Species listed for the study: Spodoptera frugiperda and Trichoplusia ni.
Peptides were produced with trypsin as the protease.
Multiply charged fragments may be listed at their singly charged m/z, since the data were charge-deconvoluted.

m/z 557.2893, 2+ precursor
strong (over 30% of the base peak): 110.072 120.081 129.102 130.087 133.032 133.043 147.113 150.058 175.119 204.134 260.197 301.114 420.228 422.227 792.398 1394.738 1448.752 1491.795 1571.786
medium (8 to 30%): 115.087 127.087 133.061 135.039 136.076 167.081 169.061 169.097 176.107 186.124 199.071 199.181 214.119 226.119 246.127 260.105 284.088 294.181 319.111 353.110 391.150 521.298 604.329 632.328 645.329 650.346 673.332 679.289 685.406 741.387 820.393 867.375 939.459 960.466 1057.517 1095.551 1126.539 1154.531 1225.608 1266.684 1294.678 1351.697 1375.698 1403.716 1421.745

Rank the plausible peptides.
  QMIHDALTGK | very high, 99%

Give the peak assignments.
y1+ = 147.113 | y2+ = 204.134 | y6+ = 604.329 | y7+ = 741.387 | b2+ = 260.105 | y1-H2O+ = 129.102 | y1-NH3+ = 130.087 | y2-H2O+ = 186.124 | b6-NH3+ = 679.289 | immonium H = 110.072

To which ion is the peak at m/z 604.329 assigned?
The peak at m/z 604.329 is y6+: the last 6 residues (DALTGK), charge 1+.

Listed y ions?
y1, y2, y6 and y7.

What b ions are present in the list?
b2.

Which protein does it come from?
3-dehydrosphinganine reductase (LOC118281750, A0A9R0ESE2, Spodoptera frugiperda), residues 256 to 265; the same sequence is also encoded elsewhere (other genes: 1).